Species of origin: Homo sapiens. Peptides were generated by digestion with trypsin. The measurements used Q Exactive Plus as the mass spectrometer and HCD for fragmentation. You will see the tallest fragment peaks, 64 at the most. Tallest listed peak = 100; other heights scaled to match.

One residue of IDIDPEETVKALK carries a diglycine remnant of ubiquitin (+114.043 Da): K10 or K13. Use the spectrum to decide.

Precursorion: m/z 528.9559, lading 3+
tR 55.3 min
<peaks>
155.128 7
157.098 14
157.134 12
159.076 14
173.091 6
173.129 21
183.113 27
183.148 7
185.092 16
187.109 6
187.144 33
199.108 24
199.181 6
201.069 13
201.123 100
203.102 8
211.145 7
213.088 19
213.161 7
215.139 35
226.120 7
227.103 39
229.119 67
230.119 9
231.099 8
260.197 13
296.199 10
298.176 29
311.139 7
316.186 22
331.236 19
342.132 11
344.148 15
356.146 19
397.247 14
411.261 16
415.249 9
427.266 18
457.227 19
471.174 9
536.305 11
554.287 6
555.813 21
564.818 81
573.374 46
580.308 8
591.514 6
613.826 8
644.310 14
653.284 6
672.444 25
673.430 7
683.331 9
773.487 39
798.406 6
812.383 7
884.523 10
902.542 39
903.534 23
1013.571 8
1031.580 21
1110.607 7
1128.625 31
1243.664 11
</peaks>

Modified at K10: IDIDPEETVK[GG]ALK. Evidence: y(2) at 260.197 and y(3) at 331.236. Fits K10. Does not fit K13.

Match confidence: almost certain, 99%
Fragment matches:
int. DP-CO	185.092
int. PE-CO	199.108
a(2)	201.123
int. ET-CO	203.102
int. DP	213.088
int. PE	227.103
b(2)	229.119
int. ET	231.099
y(2)	260.197
y(3)	331.236
int. DPE	342.132
int. DID	344.148
int. PEE	356.146
int. K[GG]AL	427.266
b(4)	457.227
int. DPEE	471.174
b(5)	554.287
y(9)-H2O^2	555.813
y(9)^2	564.818
y(4)	573.374
y(10)-NH3^2	613.826
y(5)	672.444
b(6)	683.331
y(6)	773.487
int. PEETVK[GG]	798.406
b(7)	812.383
y(7)-H2O	884.523
y(7)	902.542
y(8)-H2O	1013.571
y(8)	1031.580
y(9)-H2O	1110.607
y(9)	1128.625
y(10)	1243.664